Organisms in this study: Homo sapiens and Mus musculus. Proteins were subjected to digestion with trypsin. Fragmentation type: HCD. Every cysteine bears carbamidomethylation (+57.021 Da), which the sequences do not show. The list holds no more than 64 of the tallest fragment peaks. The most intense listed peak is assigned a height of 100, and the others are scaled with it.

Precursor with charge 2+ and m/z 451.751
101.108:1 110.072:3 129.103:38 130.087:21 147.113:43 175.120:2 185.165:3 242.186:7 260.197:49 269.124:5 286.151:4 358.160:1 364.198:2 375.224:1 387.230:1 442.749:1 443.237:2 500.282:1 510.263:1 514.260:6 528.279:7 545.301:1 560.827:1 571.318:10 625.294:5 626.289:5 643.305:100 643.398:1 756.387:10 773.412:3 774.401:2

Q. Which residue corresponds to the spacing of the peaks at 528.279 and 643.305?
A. Subtraction gives 115.026, which matches the residue mass of aspartate (D) (115.027).

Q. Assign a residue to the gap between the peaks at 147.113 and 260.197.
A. Between the peaks lies a gap of 113.084, matching leucine or isoleucine (L/I), for which the residue mass is 113.084.

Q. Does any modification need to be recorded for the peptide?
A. No, there is none to report.

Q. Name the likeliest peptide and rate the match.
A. ERLEDLK
Chance of being right: 99%
Competing matches: none close

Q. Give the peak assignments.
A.
m/z 101.108: imm(K)
m/z 129.103: y1-H2O
m/z 130.087: y1-NH3
m/z 147.113: y1
m/z 242.186: y2-H2O
m/z 260.197: y2
m/z 269.124: b2-NH3
m/z 286.151: b2
m/z 358.160: int LED
m/z 375.224: y3
m/z 387.230: y6^2
m/z 442.749: parent-H2O^2
m/z 443.237: parent-NH3^2
m/z 500.282: a4
m/z 510.263: b4-H2O
m/z 514.260: int RLED
m/z 528.279: b4
m/z 625.294: b5-H2O
m/z 643.305: b5
m/z 756.387: b6